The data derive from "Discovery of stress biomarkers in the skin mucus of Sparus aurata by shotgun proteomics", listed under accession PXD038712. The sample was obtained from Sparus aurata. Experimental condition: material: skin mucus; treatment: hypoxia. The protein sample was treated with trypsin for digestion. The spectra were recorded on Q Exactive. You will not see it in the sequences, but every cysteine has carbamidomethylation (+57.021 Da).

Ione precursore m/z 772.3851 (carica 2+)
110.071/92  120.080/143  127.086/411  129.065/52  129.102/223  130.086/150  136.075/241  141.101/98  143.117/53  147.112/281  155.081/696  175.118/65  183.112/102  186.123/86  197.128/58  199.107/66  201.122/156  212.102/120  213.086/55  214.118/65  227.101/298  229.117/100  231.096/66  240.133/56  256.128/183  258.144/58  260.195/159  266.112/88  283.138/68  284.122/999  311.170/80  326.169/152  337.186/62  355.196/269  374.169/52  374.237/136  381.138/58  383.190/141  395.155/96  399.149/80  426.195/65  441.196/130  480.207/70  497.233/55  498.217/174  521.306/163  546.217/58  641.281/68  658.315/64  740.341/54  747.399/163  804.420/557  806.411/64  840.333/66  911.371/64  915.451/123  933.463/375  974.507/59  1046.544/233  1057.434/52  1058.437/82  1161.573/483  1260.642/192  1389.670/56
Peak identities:
mz,ion
147.11,y1+
260.20,y2+
374.24,y3+
521.31,y4+
747.40,y6+
804.42,y7+
933.46,y8+
1046.54,y9+
1161.57,y10+
1260.64,y11+
1389.67,y12+
155.08,b2+
284.12,b3+
383.19,b4+
498.22,b5+
740.34,b7+
129.10,y1-H2O+
130.09,y1-NH3+
915.45,y8-H2O+
266.11,b3-H2O+
480.21,b5-H2O+
127.09,a2+
256.13,a3+
355.20,a4+
199.11,internal PE-CO
201.12,internal EV-CO
227.10,internal PE
229.12,internal EV
326.17,internal PEV
374.17,internal PEF
441.20,internal PEVD
120.08,Imm-F
ID: GPEVDIEGPEFNIK
Match probability: 0.99
Mods: none
Formula: C69H106N16O24
Error: -0.6 ppm
Bonds covered: 11 of 13
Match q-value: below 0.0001
Protein's organism: Sparus aurata